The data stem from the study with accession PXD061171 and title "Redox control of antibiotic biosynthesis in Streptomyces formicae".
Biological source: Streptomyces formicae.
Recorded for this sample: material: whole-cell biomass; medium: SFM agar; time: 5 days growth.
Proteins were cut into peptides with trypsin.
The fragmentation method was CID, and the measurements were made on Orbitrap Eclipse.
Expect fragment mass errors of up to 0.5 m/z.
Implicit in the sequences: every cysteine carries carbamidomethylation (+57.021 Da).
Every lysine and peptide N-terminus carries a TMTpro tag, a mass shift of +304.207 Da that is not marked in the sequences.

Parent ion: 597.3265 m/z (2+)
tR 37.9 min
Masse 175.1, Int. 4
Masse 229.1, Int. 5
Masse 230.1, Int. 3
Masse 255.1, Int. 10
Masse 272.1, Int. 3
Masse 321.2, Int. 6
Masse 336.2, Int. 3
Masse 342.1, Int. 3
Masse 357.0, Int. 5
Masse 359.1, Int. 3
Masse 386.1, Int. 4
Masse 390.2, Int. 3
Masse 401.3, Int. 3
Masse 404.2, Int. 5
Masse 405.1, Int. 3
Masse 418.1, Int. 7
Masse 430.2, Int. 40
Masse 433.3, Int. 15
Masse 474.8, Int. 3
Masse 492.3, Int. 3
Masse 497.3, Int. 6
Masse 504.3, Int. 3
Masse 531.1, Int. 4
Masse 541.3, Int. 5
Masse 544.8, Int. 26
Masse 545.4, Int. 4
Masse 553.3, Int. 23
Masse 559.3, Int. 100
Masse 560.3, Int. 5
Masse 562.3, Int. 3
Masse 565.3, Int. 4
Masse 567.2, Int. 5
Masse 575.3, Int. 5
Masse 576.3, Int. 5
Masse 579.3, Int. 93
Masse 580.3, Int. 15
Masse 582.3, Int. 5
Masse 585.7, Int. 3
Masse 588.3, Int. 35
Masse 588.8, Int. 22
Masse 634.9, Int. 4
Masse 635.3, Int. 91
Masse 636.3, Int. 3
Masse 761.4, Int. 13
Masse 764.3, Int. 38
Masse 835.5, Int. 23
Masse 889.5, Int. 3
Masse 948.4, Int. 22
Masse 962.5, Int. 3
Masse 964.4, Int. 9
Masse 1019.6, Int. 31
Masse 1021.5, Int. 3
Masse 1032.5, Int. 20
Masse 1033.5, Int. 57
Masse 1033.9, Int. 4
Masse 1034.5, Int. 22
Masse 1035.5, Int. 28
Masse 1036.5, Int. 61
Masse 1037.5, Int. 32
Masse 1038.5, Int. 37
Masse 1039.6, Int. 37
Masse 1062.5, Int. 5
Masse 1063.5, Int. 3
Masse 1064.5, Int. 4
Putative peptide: QSDEALAR
How sure: high
Modified residues: only the fixed ones
Calculated mass: 1192.6373 Da
Explained intensity: 41%
Bond coverage: 6 of 7
Protein match: Phosphoenolpyruvate carboxylase (ppc, A0A291Q9V6)
Position in protein: 679-686
Organism: Streptomyces formicae
Observed mass: 1192.638 Da
Order not fixed by the main ion series: S2-D3
Labelled peaks: y1 at 175.1, y2-NH3 at 229.1, y3-NH3 at 342.1, y4 at 430.2, b1 at 433.3, a2 at 492.3, y5-H2O at 541.3, y5 at 559.3, y5 13C at 560.3, precursor-H2O²⁺ at 588.3, b3 at 635.3, b3 13C at 636.3, y7 at 761.4, b4 at 764.3, b5 at 835.5, b6 at 948.4, b7 at 1019.6